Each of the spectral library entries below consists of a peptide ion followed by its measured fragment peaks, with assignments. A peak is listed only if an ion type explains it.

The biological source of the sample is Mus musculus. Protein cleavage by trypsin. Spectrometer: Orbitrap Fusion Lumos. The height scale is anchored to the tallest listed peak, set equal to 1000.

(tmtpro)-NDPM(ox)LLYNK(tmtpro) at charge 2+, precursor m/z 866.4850
245.095   40 <int. PM(ox)>
305.214   150 <intact tag>
358.180   48 <int. PM(ox)L>
391.262   67 <a_1>
419.257   145 <b_1>
451.320   191 <y_1>
506.289   65 <a_2>
534.284   1000 <b_2>
565.362   257 <y_2>
631.339   37 <b_3>
714.372   97 <b_4-CH4SO>
728.426   293 <y_3>
778.371   63 <b_4>
827.457   111 <b_5-CH4SO>
841.509   164 <y_4>
863.459   43 <a_5>
891.455   67 <b_5>
940.541   137 <b_6-CH4SO>
954.594   98 <y_5>
1004.540   99 <b_6>
1103.603   47 <b_7-CH4SO>
1134.682   435 <y_7-CH4SO>
1198.677   131 <y_7>
Posterior probability: 0.99

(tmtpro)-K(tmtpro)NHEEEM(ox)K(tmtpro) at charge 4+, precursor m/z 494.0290
110.071   367 <imm H>
231.097   46 <int. EE-CO>
241.081   77 <int. EE-H2O>
259.092   44 <int. EE>
305.214   192 <intact tag>
451.319   554 <y_1>
534.357   485 <y_2-CH4SO>
598.354   133 <y_2>
663.399   197 <y_3-CH4SO>
727.397   57 <y_3>
737.516   107 <b_1>
792.440   186 <y_4-CH4SO>
823.563   130 <a_2>
851.558   1000 <b_2>
856.439   58 <y_4>
921.483   53 <y_5-CH4SO>
960.622   688 <a_3>
971.591   113 <b_3-NH3>
988.617   783 <b_3>
1089.665   168 <a_4>
1100.633   68 <b_4-NH3>
1117.660   488 <b_4>
1218.708   98 <a_5>
1246.703   358 <b_5>
1347.750   61 <a_6>
1375.746   198 <b_6>
Posterior probability: 0.99

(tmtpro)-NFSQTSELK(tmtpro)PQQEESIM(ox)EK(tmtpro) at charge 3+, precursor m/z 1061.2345
305.213   834 <intact tag>
419.256   435 <b_1>
451.318   832 <y_1>
562.350   379 <y_2-H2O>
566.323   272 <b_2>
580.360   339 <y_2>
653.355   235 <b_3>
663.396   576 <y_3-CH4SO>
727.392   253 <y_3>
776.479   150 <y_4-CH4SO>
781.412   335 <b_4>
863.510   307 <y_5-CH4SO>
882.459   260 <b_5>
927.505   162 <y_5>
969.488   193 <b_6>
992.555   199 <y_6-CH4SO>
1056.547   196 <y_6>
1080.512   190 <b_7-H2O>
1098.531   500 <b_7>
1121.597   143 <y_7-CH4SO>
1211.613   478 <b_8>
1249.644   125 <y_8-CH4SO>
1474.759   708 <y_10-CH4SO>
1538.759   265 <y_10>
1615.920   281 <a_9>
1643.912   1000 <b_9>
Posterior probability: 0.99

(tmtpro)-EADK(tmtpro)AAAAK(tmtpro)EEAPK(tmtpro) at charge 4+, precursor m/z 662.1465
305.214   242 <intact tag>
434.257   127 <b_1>
451.320   262 <y_1>
548.373   825 <y_2>
619.410   199 <y_3>
620.321   294 <b_3>
748.452   94 <y_4>
877.494   145 <y_5>
1052.622   77 <b_4>
1123.660   67 <b_5>
1194.700   77 <b_6>
1323.285   1000 <precursor^2>
1336.771   91 <b_8>
1380.837   109 <y_7>
1451.866   57 <y_8>
1769.074   58 <b_9>
1898.104   166 <b_10>
2026.242   83 <y_11>
2027.157   57 <b_11>
2098.195   199 <b_12>
Posterior probability: 0.99